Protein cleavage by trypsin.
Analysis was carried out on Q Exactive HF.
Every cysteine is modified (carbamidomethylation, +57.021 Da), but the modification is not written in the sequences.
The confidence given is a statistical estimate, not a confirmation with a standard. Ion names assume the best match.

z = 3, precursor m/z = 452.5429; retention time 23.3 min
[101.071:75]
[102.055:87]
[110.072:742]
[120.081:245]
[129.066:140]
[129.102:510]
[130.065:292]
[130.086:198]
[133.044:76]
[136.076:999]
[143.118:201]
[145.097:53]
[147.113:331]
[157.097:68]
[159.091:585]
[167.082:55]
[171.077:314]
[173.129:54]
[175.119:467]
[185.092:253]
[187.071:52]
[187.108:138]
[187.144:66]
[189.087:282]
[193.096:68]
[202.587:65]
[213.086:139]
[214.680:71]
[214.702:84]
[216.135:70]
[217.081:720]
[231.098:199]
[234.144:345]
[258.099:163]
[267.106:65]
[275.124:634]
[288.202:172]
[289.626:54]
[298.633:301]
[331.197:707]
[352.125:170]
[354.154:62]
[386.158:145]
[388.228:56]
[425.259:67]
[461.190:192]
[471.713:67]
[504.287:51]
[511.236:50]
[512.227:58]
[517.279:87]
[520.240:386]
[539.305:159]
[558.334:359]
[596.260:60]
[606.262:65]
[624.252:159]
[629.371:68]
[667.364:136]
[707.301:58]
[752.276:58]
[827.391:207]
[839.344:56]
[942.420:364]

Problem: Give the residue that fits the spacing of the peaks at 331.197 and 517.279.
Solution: For a gap of 186.082, the match is tryptophan (W), with residue mass 186.079.

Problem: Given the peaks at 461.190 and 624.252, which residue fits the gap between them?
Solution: The gap comes to 163.062. The residue that fits is tyrosine (Y), residue mass 163.063.

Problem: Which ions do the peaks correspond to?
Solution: y_1 = 147.113, y_2 = 234.144, y_3 = 331.197, y_4 = 517.279, b_2 = 275.124, b_3 2+ = 202.587, b_4 = 461.190, b_4 2+ = 231.098, b_5 = 624.252, b_7 = 839.344, y_1-H2O = 129.102, y_1-NH3 = 130.086, y_2-H2O = 216.135, y_3-H2O 2+ = 157.097, b_3-H2O = 386.158, a_5 = 596.260, internal PS-H2O = 167.082, internal PS = 185.092, internal EG = 187.071, internal HE = 267.106, E immonium = 102.055, H immonium = 110.072, Y immonium = 136.076, W immonium = 159.091

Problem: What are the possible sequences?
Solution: HHEGYTNWPSK (99%)

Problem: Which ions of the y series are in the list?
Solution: y1, y2, y3 and y4.

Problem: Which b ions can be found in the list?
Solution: b2, b3, b4, b5 and b7.

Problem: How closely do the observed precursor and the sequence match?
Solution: The theoretical m/z is 452.5424, which gives an error of +1.0 ppm.

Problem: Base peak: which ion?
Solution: The peak at m/z 136.076 is the ion Y immonium, which here means the immonium ion of tyrosine.